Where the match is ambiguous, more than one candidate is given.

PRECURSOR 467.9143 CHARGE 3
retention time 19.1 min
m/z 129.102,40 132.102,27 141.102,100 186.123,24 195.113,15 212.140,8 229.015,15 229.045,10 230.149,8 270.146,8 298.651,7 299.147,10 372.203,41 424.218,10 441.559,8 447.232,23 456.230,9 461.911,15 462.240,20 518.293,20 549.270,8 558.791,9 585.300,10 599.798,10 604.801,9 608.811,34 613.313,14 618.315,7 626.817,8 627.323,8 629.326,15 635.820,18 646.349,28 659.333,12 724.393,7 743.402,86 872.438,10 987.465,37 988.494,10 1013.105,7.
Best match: [+57.0215]-KTKDEPQRETL
How sure: tentative
Close rivals: KTK[+57.0215]DEPQRETL - speculative; K[+57.0215]TKDEPQRETL - speculative
Species: Homo sapiens | Neutral mass: 1400.721 Da
Peak annotations for the leading candidate: y1 132.10, y4 518.29, y5 646.35, y6 743.40, y6++ 372.20, y7 872.44, y8 987.47, y10++ 608.81, b1 186.12, b5 659.33, b9++ 585.30, b10++ 635.82, y5-NH3 629.33, y10-H2O++ 599.80, b2-NH3 270.15, b10-H2O++ 626.82, parent-H2O+++ 461.91, parent-NH3+++ 462.24, int. TK-H2O 212.14, int. TK 230.15, b10-H2O++ isotope 627.32

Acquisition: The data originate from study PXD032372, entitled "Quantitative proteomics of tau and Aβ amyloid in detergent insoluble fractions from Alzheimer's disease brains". Species sampled: Homo sapiens. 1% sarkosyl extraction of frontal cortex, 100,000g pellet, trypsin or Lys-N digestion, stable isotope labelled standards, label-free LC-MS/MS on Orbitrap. Experimental condition: material: frontal cortex; clinical group: Alzheimer's disease. The digesting enzyme was Lys-N. Setup: Orbitrap Eclipse, HCD.